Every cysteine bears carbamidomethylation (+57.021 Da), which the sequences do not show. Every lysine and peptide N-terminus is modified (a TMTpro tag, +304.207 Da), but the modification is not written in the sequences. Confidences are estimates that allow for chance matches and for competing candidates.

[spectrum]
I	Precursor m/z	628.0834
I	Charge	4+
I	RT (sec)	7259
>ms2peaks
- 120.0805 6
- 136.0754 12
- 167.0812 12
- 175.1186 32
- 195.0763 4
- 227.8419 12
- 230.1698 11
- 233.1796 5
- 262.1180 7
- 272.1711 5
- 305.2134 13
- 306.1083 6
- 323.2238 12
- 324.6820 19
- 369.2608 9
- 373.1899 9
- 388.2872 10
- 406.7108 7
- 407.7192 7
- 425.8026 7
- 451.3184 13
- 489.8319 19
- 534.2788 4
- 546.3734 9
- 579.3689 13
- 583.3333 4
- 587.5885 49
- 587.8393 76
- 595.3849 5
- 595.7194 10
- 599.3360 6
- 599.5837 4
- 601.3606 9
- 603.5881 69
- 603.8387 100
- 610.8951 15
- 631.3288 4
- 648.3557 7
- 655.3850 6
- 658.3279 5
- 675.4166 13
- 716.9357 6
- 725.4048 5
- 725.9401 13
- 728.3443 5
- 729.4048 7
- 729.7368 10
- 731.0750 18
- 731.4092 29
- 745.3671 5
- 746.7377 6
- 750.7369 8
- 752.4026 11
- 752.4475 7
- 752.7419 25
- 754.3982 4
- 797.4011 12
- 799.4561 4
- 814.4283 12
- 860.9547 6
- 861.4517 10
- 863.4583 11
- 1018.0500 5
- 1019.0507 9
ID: KLQLEETM[Oxidation]PS[Phospho]PYGRR
Chance of being right: 99%
Alternatives: nothing close
Mods: oxidation on M8 and phosphorylation on S10
Precursor mass error: -0.5 ppm
Protein match: DNA topoisomerase 2-beta (TOP2B, Q02880)
Protein positions: 1227-1241
Protein's organism: Homo sapiens
Precursor neutral mass: 2508.304 Da
Peaks accounted for: [(136.0754, "immonium Y"), (175.1186, "y1"), (305.2134, "whole tag"), (324.6820, "y5^2+"), (369.2608, "b1^2+"), (407.7192, "y7-H3PO4^2+"), (425.8026, "b2^2+"), (489.8319, "b3^2+"), (534.2788, "y4-NH3"), (546.3734, "b4^2+"), (603.5881, "p-H3PO4^4+"), (603.8387, "p-H3PO4^4+ isotope"), (610.8951, "b5^2+"), (631.3288, "y5-NH3"), (648.3557, "y5"), (675.4166, "b6^2+"), (716.9357, "b7-H2O^2+"), (725.9401, "b7^2+"), (799.4561, "b8^2+"), (814.4283, "y7-H3PO4")]

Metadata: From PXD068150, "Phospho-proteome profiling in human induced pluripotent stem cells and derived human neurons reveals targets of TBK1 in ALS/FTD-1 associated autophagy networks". The material is from Homo sapiens. Conditions of this sample: method: TMTpro 18-plex, Orbitrap HCD MS2. Proteins were proteolysed with trypsin. Fragmentation was carried out by HCD.